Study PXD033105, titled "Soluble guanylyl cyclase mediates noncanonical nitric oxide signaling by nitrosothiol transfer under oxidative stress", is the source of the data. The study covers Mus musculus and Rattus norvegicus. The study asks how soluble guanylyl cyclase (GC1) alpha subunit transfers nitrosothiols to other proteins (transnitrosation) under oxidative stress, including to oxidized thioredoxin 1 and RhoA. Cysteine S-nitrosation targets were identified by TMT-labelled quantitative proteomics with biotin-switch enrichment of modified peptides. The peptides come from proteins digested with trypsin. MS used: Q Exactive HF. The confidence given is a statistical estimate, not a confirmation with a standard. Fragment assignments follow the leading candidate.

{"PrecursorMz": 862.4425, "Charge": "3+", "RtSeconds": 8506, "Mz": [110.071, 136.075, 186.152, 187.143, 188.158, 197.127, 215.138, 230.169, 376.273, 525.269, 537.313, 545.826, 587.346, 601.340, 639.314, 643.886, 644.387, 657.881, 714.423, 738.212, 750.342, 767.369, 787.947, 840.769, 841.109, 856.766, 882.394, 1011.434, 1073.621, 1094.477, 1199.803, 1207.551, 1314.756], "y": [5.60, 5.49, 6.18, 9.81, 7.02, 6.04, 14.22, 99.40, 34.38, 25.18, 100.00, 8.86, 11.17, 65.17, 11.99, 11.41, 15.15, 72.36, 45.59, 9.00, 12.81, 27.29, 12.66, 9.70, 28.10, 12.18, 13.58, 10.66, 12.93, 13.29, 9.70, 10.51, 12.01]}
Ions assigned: y(1) +K[TMT6plex] 376.27, y(2) +C[Methylthio] 525.27, y(3) +N 639.31, y(4) +Q 767.37, y(5) +D 882.39, y(6) +E 1011.43, b(5) 1073.62, b(5)²⁺ 537.31, b(6)²⁺ +Q 601.34, b(7) +I 1314.76, b(7)²⁺ 657.88, b(8)²⁺ +I 714.42, b(9)²⁺ +M[Oxidation] 787.95, y(4)-NH3 750.34, y(7)-CH4SO 1094.48, y(8)-CH4SO 1207.55, parent-CH4SO³⁺ 841.11, parent-NH3³⁺ 856.77, intact tag 230.17
Hits: {"[TMT6plex]-K[TMT6plex]LEEDQIIM[Oxidation]EDQNC[Methylthio]K[TMT6plex]": "99%"}
Modifications: a TMT 6/10/11-plex tag on the N-terminus, a TMT 6/10/11-plex tag on K1, oxidation on M9, methylthio (MMTS) blocking on C14 and a TMT 6/10/11-plex tag on K15
Elemental formula: C100[13C]12H188N23[15N]3O36S3
Monoisotopic mass: 2584.3155 Da
Bond coverage: 10 of 14
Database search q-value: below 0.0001
Observed mass: 2584.306 Da
Order not shown by the fragments: K1-D5